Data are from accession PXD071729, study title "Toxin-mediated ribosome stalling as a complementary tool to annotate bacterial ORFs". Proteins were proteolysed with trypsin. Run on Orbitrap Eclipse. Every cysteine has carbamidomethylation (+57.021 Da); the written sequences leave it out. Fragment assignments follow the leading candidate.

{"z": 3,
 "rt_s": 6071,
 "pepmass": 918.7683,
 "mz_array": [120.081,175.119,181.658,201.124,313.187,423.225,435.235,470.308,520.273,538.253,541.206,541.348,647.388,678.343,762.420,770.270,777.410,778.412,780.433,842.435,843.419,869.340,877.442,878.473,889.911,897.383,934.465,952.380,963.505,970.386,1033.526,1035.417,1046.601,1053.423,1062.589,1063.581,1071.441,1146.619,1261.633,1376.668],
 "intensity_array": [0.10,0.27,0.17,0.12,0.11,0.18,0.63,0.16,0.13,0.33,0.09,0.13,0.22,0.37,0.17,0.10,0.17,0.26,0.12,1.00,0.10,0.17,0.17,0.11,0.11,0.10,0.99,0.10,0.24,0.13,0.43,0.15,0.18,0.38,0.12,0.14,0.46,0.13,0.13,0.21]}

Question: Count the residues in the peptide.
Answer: 27 residues long.

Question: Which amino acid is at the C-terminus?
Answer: R = arginine.

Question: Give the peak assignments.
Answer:
m/z 175.119: y1
m/z 201.124: VT internal
m/z 423.225: PPLD internal
m/z 435.235: y3
m/z 538.253: PPLDD internal
m/z 541.206: b6
m/z 647.388: y5
m/z 762.420: y6
m/z 770.270: b9
m/z 842.435: y15++
m/z 869.340: b10
m/z 877.442: y7
m/z 934.465: y8
m/z 952.380: b11-H2O
m/z 970.386: b11
m/z 1033.526: y9
m/z 1053.423: b12-H2O
m/z 1071.441: b12
m/z 1146.619: y10
m/z 1261.633: y11
m/z 1376.668: y12

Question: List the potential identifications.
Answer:
1. GSGDSHN(deam)GGVTTPPLDDLVGDDLVPYR, fairly high